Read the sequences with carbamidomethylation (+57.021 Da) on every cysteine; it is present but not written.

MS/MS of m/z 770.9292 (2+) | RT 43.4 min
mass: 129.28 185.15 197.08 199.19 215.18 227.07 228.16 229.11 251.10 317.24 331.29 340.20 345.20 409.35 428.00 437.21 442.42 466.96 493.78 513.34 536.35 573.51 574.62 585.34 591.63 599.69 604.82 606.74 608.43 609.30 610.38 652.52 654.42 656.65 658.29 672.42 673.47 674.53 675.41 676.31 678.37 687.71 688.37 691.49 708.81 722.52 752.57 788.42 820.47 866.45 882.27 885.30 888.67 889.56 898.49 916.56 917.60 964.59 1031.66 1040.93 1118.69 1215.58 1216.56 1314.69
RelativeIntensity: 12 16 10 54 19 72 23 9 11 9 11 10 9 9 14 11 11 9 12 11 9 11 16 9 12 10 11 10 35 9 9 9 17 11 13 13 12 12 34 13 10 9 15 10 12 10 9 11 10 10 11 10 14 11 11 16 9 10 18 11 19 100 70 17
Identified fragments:
m/z 345.20: y3
m/z 675.41: y6
m/z 788.42: y7
m/z 916.56: y8
m/z 1031.66: y9
m/z 1118.69: y10
m/z 1215.58: y11
m/z 608.43: y11(2+)
m/z 1314.69: y12
m/z 227.07: b2
m/z 866.45: b8
m/z 215.18: y2-17
m/z 199.19: a2
m/z 658.29: y6-17 or y12(2+)
m/z 676.31: y6 isotope
m/z 917.60: y8 isotope
m/z 1216.56: y11 isotope
Top candidate: LLVPSDQIGCILGR
P(correct): 0.99
Mods: only the fixed ones
Theoretical neutral mass: 1539.8443 Da
Precursor error: -0.3 ppm
Share of listed intensity explained: 49%
Cleavages seen: 8 of 13
Order not shown by the fragments: G9-I11, L12-R14

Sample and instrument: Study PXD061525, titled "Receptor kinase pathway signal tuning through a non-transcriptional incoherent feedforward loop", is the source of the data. The sample comes from Arabidopsis thaliana. The study asks how CLE45 peptide signalling through the receptor kinase BAM3 regulates its downstream effector MAKR5 in Arabidopsis vascular development. MAKR5-GFP was immunoprecipitated from wild-type or bam3-2 backgrounds after mock or CLE45 treatment in three experiments (roots, seedlings, VISUAL-assay cotyledons). Interactors and MAKR5 phosphorylation were analysed by LC-MS/MS. The sample: treatment: CLE45 peptide; material: seedlings; dose: 20 nM; time: 2 h treatment; extract: anti-GFP immunoprecipitate, MAKR5 gel band 60-100 kDa. The digestion used trypsin. Spectra were acquired on Orbitrap Fusion. The fragment scans are low resolution (about ±0.5 m/z).